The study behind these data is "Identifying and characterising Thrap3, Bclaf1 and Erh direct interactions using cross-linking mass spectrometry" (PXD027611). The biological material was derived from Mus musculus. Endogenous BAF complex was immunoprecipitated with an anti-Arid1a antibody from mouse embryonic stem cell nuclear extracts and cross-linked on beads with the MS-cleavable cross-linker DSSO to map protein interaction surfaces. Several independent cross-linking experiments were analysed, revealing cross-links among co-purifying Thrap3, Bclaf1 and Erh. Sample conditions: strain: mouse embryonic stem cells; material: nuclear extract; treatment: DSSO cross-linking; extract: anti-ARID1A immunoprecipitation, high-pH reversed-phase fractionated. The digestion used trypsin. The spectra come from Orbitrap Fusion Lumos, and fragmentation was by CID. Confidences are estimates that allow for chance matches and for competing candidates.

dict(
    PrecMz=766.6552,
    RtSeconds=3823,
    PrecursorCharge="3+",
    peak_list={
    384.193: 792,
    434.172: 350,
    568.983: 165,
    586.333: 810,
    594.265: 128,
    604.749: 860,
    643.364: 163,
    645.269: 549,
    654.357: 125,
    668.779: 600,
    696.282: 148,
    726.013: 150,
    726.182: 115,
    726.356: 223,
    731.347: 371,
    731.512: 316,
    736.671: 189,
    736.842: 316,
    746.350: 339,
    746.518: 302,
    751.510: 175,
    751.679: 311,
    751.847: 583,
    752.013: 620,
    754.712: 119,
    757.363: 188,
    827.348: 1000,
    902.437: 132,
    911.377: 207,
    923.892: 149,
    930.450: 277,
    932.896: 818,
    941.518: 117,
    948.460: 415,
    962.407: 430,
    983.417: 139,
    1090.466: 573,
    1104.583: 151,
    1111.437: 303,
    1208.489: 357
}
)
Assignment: NSMTPNPGYQPS(-18.01)MNTSDMMGR
How sure: possible
What each peak is:
y6: 696.282
y8: 911.377
y10: 1111.437
y11: 1208.489
y11^2: 604.749
y12^2: 668.779
y15^2: 827.348
y17^2: 932.896
y18^2: 983.417
b4: 434.172
b6: 645.269
b9: 962.407
b10: 1090.466
y17-H2O^2: 923.892